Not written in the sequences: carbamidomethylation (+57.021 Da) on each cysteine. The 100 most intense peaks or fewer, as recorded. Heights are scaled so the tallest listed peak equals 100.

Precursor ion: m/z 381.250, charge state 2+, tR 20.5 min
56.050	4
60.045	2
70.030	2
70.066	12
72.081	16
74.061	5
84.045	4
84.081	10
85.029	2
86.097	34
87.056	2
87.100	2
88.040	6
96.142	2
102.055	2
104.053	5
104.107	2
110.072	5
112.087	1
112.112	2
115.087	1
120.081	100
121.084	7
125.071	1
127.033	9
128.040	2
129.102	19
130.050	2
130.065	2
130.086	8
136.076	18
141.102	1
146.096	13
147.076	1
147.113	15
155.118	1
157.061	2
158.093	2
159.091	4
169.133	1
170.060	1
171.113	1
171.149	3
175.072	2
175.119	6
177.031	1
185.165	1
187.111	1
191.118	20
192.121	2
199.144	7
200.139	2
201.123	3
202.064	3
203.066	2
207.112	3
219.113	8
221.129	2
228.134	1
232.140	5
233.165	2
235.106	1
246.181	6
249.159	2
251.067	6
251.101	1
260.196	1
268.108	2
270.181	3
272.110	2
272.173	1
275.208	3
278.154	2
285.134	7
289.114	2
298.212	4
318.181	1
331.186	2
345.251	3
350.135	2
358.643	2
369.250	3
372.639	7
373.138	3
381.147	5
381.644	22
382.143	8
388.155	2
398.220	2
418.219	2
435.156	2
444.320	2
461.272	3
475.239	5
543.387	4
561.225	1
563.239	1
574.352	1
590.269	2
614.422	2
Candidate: FAVVVVK, high, 95%
Share of listed intensity explained: 44% | Measured neutral mass: 760.485 Da | Order taken from the database: none
Marked peaks: 72.081 (immonium V) | 84.081 (immonium K-17) | 120.081 (immonium F) | 121.084 (immonium F M+1) | 129.102 (y1-18) | 130.086 (y1-17) | 147.113 (y1) | 191.118 (a2) | 192.121 (a2 M+1) | 219.113 (b2) | 246.181 (y2) | 270.181 (int. AVV) | 298.212 (int. VVV) | 318.181 (b3) | 345.251 (y3) | 369.250 (int. AVVV) | 444.320 (y4) | 543.387 (y5) | 614.422 (y6)

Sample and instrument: Proteins of the sea anemone Heteractis magnifica tentacle and column were profiled by integrating transcriptome and shotgun proteomics to catalogue venom and functional protein families. This deposit holds tissue proteome runs; the tissues were compared descriptively. Tissue lysed in urea buffer with protease inhibitors, 10 kDa ultrafiltration, TCEP reduction, iodoacetamide alkylation, acetone precipitation, trypsin digestion, C18 desalting; Easy-nanoLC 1200 with Q Exactive Plus, positive mode, HCD data-dependent acquisition. Sample conditions: organism: Heteractis magnifica; material: tentacle tissue. The peptides come from proteins digested with trypsin. The spectra were recorded with HCD fragmentation.